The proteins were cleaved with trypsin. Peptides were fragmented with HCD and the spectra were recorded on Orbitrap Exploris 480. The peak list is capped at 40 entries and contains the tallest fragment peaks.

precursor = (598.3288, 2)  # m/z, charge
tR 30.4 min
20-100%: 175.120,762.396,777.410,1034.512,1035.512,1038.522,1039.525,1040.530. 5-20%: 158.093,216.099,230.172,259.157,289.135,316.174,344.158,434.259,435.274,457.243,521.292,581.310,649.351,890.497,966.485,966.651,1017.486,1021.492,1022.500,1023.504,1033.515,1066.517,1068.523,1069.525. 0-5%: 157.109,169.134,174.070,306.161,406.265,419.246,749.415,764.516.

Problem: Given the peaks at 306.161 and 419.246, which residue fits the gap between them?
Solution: Delta = 113.085; match: leucine or isoleucine (L/I) (residue mass 113.084).

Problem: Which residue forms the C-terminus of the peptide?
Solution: Arginine [R].

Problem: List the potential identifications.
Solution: (tmtpro)-ESQQLMR
Assignment confidence: very high
Other contenders: -

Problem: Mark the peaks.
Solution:
175.12	y1
306.16	y2
419.25	y3
762.40	y6
434.26	b1
521.29	b2
649.35	b3
777.41	b4
890.50	b5
157.11	y1-18
158.09	y1-17
289.14	y2-17
406.27	a1
749.42	a4
344.16	int. SQQ
457.24	int. SQQL